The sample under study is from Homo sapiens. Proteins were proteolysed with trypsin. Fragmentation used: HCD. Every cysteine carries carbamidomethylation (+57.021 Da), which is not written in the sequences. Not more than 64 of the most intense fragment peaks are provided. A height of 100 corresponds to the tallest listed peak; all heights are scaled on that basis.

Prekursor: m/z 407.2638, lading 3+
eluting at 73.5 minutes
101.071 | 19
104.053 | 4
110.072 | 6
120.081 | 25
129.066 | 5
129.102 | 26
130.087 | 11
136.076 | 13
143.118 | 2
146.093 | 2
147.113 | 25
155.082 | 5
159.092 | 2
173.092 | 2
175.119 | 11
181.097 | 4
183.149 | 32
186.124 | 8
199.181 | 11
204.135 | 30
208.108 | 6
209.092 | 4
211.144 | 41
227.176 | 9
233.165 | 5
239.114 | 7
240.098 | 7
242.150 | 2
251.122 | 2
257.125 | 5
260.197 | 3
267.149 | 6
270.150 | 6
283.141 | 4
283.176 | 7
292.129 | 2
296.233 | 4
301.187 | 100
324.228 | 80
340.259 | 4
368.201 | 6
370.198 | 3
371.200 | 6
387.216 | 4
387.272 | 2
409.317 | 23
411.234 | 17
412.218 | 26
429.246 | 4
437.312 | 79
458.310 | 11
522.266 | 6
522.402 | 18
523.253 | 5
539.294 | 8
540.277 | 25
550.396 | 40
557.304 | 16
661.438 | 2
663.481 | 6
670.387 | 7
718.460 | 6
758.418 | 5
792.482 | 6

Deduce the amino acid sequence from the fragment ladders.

Precursor: m/z 407.2638; charge: 3+; neutral mass: 1218.770 Da.

y ions in order from the C-terminus, measured from water plus a proton (19.018):
y1 147.113: +128.095 = K
y2 204.135: +57.022 = G
y3 301.187: +97.052 = P
y4 429.246: +128.059 = Q
y5 557.304: +128.058 = Q
y6 670.387: +113.083 = L/I
MH+ exceeds the last y ion by 549.39, corresponding to a gap (residues unknown)

b ladder, starting at 1.007 for a proton, read from the N-terminus:
b2 211.144: +210.137 = possibly L/I + P (order not shown)
b3 324.228: +113.084 = L/I
b4 437.312: +113.084 = L/I
b5 550.396: +113.084 = L/I
b6 663.481: +113.085 = L/I

That gives [210.137]LLLLQQPGK; these steps do not settle the rest. Mass does not tell L from I, so L stands for either.

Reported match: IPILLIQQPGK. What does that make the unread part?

Gap 210.137 -> IP (210.137)
Total: 1218.770 Da calculated, 1218.770 Da from the precursor.

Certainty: firm
Annotation:
147.11: y1
204.14: y2
301.19: y3
429.25: y4
557.30: y5
670.39: y6
211.14: b2
324.23: b3
437.31: b4
550.40: b5
663.48: b6
129.10: y1-H2O
130.09: y1-NH3
186.12: y2-H2O
283.18: y3-H2O
411.23: y4-H2O
412.22: y4-NH3
540.28: y5-NH3
183.15: a2
296.23: a3
409.32: a4
522.40: a5
155.08: internal PG
199.18: internal IL-CO
227.18: internal IL
242.15: internal IQ
257.13: internal QQ
283.14: internal QPG
340.26: internal ILL
101.07: immonium Q